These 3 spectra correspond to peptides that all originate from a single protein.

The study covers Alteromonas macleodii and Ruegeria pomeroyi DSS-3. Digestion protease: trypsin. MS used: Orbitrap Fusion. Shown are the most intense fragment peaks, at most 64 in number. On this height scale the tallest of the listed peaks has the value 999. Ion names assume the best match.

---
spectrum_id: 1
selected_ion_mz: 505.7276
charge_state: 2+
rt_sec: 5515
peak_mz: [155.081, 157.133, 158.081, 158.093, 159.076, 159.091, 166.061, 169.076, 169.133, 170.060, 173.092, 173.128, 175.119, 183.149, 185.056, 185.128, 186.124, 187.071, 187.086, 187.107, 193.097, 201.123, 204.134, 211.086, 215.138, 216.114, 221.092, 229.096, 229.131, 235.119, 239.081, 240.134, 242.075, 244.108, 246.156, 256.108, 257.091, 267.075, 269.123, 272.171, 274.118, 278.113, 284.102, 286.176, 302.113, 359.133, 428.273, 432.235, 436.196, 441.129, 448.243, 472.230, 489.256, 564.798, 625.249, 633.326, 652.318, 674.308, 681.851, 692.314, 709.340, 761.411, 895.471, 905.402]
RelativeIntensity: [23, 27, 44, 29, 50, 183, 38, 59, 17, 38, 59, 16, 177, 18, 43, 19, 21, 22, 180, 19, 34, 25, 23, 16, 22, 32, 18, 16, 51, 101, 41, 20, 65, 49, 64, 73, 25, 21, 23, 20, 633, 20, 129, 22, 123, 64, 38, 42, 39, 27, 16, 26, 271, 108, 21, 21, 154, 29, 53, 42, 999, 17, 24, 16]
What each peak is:
- y1-NH3, 158.093
- imm. W, 159.091
- y1, 175.119
- internal-GY-CO, 193.097
- internal-WG-CO, 216.114
- internal-GY, 221.092
- y2-NH3, 229.131
- internal-WG, 244.108
- y2, 246.156
- a2, 274.118
- internal-GYG, 278.113
- b2-H2O, 284.102
- b2, 302.113
- b3, 359.133
- y3, 432.235
- y4-NH3, 472.230
- y4, 489.256
- y5, 652.318
- y6-NH3, 692.314
- y6, 709.340
Candidates, best first:
#1 DWGYGWAR [confident, 99%]

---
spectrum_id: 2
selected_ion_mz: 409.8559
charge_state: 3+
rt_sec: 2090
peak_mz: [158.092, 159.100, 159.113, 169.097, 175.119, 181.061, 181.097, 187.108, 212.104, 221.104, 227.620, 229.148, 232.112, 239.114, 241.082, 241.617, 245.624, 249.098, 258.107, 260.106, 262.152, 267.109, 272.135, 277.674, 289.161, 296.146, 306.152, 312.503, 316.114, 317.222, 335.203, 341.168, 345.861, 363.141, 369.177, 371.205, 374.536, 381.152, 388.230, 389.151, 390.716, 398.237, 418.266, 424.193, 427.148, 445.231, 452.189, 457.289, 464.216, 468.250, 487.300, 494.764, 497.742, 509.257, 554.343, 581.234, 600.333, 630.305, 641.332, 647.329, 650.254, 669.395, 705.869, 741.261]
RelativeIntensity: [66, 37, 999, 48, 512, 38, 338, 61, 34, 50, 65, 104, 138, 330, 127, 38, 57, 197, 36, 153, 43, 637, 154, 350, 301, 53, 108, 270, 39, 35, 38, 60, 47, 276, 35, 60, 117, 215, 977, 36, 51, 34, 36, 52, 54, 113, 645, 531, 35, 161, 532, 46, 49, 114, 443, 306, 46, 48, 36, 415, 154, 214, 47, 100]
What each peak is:
- y1-NH3, 158.092
- y1, 175.119
- internal-C[Carbamidomethyl]V-CO, 232.112
- a2, 239.114
- b2-H2O, 249.098
- internal-C[Carbamidomethyl]V, 260.106
- b2, 267.109
- y2-NH3, 272.135
- y2, 289.161
- b3-H2O, 363.141
- y3-NH3, 371.205
- b3, 381.152
- y3, 388.230
- internal-EC[Carbamidomethyl]V, 389.151
- a4, 424.193
- b4, 452.189
- y4, 487.300
- b5, 581.234
- y5-NH3, 630.305
- y5, 647.329
- b6, 741.261
Candidates, best first:
#1 HENAEC[Carbamidomethyl]VVNR [confident, 99%]

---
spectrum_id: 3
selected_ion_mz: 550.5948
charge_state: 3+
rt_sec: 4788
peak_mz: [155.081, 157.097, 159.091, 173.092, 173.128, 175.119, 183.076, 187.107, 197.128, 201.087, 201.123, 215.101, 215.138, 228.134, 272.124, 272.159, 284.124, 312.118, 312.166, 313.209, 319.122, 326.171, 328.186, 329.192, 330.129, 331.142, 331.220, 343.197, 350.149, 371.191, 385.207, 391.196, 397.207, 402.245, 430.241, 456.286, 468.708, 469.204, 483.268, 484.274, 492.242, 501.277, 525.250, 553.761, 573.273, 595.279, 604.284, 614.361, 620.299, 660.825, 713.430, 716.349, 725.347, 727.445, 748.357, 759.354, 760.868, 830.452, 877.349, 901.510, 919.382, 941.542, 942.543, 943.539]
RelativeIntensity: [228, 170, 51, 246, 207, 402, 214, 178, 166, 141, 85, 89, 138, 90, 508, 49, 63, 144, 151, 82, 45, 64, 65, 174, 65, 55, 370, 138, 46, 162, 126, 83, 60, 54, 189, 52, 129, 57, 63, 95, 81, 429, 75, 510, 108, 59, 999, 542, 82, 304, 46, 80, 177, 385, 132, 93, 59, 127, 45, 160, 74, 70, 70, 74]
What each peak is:
- imm. W, 159.091
- a2, 173.092
- y1, 175.119
- b2-H2O, 183.076
- internal-IT-H2O, 197.128
- b2, 201.087
- internal-IT, 215.138
- internal-ITG, 272.159
- b3-H2O, 312.118
- y2-H2O, 313.209
- b3, 330.129
- internal-GLC[Carbamidomethyl], 331.142
- y2, 331.220
- y7(2+), 468.708
- y8(2+), 525.250
- y9(2+), 553.761
- y5-NH3, 573.273
- y10-H2O(2+), 595.279
- y10(2+), 604.284
- y11(2+), 660.825
- y12-H2O(2+), 716.349
- y12(2+), 725.347
- y6-NH3, 759.354
- y13(2+), 760.868
- y7-NH3, 919.382
Candidates, best first:
#1 EAEITGLC[Carbamidomethyl]WSGDRR [confident, 99%]
Likely co-fragmented peptide: GVDVLIATPGR (2+, m/z 549.32): b2 157.097, b3 272.124, y3 329.192, b4 371.191, y4 430.241, b5 484.274, y5 501.277, y6 614.361, y7 727.445, y9 941.542

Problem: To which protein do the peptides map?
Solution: Twin-arginine translocation pathway signal sequence domain protein (SPO1860, Q5LSA8, Ruegeria pomeroyi).

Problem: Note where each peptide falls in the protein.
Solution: DWGYGWAR (277-284), HENAECVVNR (327-336), EAEITGLCWSGDRR (573-586).

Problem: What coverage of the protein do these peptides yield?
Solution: 32 of 627 amino acid residues (5%).